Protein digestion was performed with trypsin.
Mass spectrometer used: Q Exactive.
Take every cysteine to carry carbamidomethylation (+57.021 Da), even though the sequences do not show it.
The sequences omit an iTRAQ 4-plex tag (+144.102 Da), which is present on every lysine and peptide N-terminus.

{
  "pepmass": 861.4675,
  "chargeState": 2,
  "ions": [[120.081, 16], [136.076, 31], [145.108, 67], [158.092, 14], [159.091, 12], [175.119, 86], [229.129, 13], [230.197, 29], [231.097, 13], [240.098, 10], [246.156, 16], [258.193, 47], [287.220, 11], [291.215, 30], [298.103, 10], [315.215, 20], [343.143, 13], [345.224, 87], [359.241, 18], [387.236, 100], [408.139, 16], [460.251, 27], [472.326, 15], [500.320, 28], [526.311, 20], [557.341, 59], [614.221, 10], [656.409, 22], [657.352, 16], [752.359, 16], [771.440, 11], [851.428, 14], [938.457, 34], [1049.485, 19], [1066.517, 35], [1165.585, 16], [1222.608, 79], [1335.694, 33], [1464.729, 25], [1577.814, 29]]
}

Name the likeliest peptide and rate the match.
LEIGVQSVYEDVAR
Estimated confidence: probable, 90%

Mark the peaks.
175.119 -> y1 | 246.156 -> y2 | 345.224 -> y3 | 460.251 -> y4 | 752.359 -> y6 | 851.428 -> y7 | 938.457 -> y8 | 1066.517 -> y9 | 1165.585 -> y10 | 1222.608 -> y11 | 1335.694 -> y12 | 1464.729 -> y13 | 258.193 -> b1 | 387.236 -> b2 | 500.320 -> b3 | 557.341 -> b4 | 656.409 -> b5 | 158.092 -> y1-NH3 | 229.129 -> y2-NH3 | 1049.485 -> y9-NH3 | 230.197 -> a1 | 359.241 -> a2 | 472.326 -> a3 | 408.139 -> internal YED | 136.076 -> imm. Y | 145.108 -> cleaved tag

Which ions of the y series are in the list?
y1, y2, y3, y4, y6, y7, y8, y9, y10, y11, y12 and y13.